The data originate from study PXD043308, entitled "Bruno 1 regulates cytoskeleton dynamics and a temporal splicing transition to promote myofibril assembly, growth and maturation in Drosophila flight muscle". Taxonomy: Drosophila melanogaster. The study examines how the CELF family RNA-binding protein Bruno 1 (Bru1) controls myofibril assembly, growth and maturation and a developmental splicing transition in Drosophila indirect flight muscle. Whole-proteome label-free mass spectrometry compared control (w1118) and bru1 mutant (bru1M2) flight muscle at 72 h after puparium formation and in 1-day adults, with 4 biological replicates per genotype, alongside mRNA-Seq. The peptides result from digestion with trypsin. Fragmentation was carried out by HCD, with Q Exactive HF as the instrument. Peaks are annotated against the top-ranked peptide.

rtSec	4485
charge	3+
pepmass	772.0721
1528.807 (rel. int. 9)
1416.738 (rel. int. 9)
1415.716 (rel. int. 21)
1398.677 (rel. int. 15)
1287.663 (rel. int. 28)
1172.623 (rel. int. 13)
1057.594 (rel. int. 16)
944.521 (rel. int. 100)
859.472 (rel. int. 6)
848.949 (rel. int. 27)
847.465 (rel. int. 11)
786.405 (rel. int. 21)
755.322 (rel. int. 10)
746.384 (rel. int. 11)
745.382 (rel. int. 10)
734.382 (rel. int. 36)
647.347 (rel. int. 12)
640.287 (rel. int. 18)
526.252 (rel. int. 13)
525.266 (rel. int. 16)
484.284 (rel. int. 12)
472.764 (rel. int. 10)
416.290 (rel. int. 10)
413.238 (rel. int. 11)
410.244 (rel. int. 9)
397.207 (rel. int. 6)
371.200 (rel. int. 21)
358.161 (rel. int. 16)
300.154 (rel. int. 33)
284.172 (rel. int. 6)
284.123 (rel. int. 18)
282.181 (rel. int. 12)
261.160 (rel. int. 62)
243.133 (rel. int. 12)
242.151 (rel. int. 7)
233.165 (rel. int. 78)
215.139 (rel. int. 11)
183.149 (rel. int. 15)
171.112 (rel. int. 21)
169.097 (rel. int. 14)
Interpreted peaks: 284.17: y2 +HK; 371.20: y3 +S; 484.28: y4 +L; 647.35: y5 +Y; 734.38: y6 +S; 847.47: y7 +I; 944.52: y8 +P; 472.76: y8++; 1057.59: y9 +L; 1172.62: y10 +D; 1287.66: y11 +D; 1415.72: y12 +Q; 1528.81: y13 +L; 848.95: y15++ +PA; 261.16: b2 +LF; 786.41: b7; 1398.68: y12-NH3; 233.17: a2; 169.10: int. PA; 215.14: int. LE-CO; 242.15: int. LQ; 243.13: int. LE; 282.18: int. PAL; 284.12: int. DPA; 358.16: int. LED; 397.21: int. DPAL; 525.27: int. PALQD
Candidates:
1. LFLEDPALQDDLPISYLSHK (99%)
Chemical formula: C107H164N24O33 | Calculated mass: 2313.1893 Da | Precursor error: +2.2 ppm | Intensity explained: 78% | Backbone bonds with an ion: 14 of 19 | Protein match: Acyl-coenzyme A oxidase 1 (Acox1, Q7KML2) | Stretches of unproven order: L1-F2, L3-D5, P6-A7, H19-K20